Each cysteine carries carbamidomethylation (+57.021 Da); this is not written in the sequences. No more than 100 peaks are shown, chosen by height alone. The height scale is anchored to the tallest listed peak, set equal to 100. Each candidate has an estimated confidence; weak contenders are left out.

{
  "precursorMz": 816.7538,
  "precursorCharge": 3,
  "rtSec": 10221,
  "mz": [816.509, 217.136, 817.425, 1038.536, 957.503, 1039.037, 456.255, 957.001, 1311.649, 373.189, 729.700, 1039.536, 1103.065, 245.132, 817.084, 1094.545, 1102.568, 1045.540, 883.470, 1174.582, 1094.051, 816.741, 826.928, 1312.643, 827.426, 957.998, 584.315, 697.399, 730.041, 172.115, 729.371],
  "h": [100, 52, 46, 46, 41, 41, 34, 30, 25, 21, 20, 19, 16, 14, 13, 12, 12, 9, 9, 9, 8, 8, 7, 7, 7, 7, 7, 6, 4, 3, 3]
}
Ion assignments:
y4	456.255
y5 +Q	584.315
y6 +L	697.399
y9 +NSF	1045.540
y10 +E	1174.582
y11 +H	1311.649
y14^2+ +NKV	826.928
y15^2+ +I	883.470
y16^2+ +F	957.001
y18^2+ +QY	1102.568
b2 +ML	245.132
b3 +Q	373.189
b8	1038.536
y18-NH3^2+	1094.051
a2	217.136
y14^2+ iso1	827.426
y16^2+ iso1	957.503
y16^2+ iso2	957.998
b8 iso1	1039.536
y18-NH3^2+ iso1	1094.545
y18^2+ iso1	1103.065
y11 iso1	1312.643
ID: MLQYFINKVHENSFLQPSPR
P(correct): 0.99
Other possibilities: none
PTMs: none | Elemental formula: C112H170N30O30S | Theoretical neutral mass: 2447.2420 Da | Mass error: -1.0 ppm | Bonds covered: 12 of 19 | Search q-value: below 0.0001 | Taxon: Pseudomonas putida

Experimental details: Organism of origin: Pseudomonas putida KT2440. Recorded for this sample: strain: PaW85 (KT2440 isogenic); material: whole cells; genotype: wild type; medium: M9 glucose + casamino acids; time: mid-log phase. Protein digestion was performed with trypsin. Data were collected on LTQ Orbitrap XL.